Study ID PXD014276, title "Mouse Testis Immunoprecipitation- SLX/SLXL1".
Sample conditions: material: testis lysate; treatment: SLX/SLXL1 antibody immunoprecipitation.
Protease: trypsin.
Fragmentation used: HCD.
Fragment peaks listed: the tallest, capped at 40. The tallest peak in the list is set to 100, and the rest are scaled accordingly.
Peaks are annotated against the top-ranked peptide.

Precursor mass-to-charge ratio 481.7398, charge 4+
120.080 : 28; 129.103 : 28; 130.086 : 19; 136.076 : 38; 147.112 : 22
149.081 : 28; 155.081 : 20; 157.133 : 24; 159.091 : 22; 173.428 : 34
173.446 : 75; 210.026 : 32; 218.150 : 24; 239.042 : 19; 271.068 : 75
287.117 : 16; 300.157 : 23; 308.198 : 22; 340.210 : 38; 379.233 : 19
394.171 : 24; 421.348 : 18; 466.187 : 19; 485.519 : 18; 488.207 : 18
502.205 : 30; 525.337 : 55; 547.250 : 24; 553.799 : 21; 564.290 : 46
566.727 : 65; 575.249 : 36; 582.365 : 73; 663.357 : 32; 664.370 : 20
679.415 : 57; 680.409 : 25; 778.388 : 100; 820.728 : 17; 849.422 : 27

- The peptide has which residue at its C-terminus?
  That is lysine (K).

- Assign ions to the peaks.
  147.112 (y1), 218.150 (y2), 525.337 (y5), 582.365 (y6), 679.415 (y7), 340.210 (y7^2+), 575.249 (b4), 394.171 (b6^2+), 502.205 (b8^2+), 566.727 (b9^2+), 129.103 (y1-H2O), 130.086 (y1-NH3), 547.250 (a4), 308.198 (PPI internal), 379.233 (PPIA internal), 159.091 (immonium W)

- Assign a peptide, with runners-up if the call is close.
  HWNHPDSEELPGPPIAK
Confidence: very high, 99%
Alternative assignments: none in contention

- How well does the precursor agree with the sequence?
  With a calculated m/z of 481.7392, the error comes to +1.3 ppm.

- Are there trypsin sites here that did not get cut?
  None were missed.

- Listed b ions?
  b4, b6, b8 and b9.

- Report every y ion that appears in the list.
  y1, y2, y5, y6 and y7.